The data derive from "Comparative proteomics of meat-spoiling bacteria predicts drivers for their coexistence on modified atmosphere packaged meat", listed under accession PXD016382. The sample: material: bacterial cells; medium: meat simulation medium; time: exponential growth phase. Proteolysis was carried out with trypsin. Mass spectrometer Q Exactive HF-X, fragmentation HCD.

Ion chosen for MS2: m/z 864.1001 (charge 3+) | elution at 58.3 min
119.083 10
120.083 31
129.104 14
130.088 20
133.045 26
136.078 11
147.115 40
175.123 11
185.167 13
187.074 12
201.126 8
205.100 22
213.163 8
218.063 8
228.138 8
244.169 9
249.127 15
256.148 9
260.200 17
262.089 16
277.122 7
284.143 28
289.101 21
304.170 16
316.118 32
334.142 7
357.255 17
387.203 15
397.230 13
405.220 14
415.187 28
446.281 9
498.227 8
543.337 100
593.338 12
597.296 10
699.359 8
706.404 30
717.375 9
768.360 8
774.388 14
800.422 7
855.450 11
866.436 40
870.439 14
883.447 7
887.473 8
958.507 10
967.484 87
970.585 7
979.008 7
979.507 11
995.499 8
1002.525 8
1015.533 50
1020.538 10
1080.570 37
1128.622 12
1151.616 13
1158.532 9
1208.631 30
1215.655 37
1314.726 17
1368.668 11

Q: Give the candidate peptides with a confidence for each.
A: FGVTGLSMGGITTC(+57.02)GALTC(+57.02)YPWIK
Match confidence: confident, 99%
Alternative assignments: none found

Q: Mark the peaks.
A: 120.08 = Imm-F; 129.10 = y1-H2O; 130.09 = y1-NH3; 133.05 = Imm-C(cam); 136.08 = Imm-Y; 147.12 = y1; 201.13 = internal VT; 205.10 = b2; 218.06 = internal C(+57.02)G; 228.14 = internal GGI; 256.15 = internal PW-CO; 260.20 = y2; 262.09 = internal TC(+57.02); 284.14 = internal PW; 289.10 = internal C(+57.02)GA; 304.17 = b3; 397.23 = internal PWI; 405.22 = b4; 446.28 = y3; 543.34 = y4; 706.40 = y5; 866.44 = y6; 967.48 = y7; 1002.53 = b11-H2O; 1020.54 = b11; 1080.57 = y8; 1151.62 = y9; 1208.63 = y10; 1368.67 = y11

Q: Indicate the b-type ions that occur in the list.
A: b2, b3, b4 and b11.

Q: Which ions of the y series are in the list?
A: y1, y2, y3, y4, y5, y6, y7, y8, y9, y10 and y11.